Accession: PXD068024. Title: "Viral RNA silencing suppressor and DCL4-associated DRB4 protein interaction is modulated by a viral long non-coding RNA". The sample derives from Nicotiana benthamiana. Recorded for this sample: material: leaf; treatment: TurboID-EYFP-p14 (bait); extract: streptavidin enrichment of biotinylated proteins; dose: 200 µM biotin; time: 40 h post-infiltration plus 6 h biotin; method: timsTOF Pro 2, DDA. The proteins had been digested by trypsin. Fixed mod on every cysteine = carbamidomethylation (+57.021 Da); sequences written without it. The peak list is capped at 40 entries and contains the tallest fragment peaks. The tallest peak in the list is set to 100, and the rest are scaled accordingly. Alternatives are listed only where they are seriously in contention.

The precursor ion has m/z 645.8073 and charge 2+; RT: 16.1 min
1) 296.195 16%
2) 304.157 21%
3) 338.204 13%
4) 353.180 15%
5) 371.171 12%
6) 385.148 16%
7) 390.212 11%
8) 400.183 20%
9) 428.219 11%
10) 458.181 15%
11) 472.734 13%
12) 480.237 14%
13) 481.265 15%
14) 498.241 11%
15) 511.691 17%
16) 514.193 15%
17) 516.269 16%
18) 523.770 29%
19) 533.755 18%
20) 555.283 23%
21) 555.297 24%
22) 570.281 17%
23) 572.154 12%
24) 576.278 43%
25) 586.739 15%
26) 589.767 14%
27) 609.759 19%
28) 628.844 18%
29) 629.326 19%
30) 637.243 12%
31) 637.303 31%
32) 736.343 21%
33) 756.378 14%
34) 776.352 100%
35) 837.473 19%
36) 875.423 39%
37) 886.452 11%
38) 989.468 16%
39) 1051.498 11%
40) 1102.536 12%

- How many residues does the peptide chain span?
  12 amino acid residues.

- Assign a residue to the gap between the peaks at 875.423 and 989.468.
  A gap of 114.045 fits asparagine (N), residue mass 114.043.

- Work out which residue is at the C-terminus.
  R (arginine).

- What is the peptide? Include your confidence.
  #1 GMLNVEAADSQR [0.99]

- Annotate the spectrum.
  {"390.212": "y3", "576.278": "y5", "776.352": "y7", "875.423": "y8", "989.468": "y9", "1102.536": "y10", "498.241": "b5-NH3", "637.303": "p-NH3++"}

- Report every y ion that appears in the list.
  y3, y5, y7, y8, y9 and y10.

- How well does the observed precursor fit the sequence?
  The deviation from the calculated m/z of 645.8090 is -2.6 ppm.

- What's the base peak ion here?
  The peak at m/z 776.352 belongs to y7, i.e. the last 7 residues (EAADSQR), charge 1+.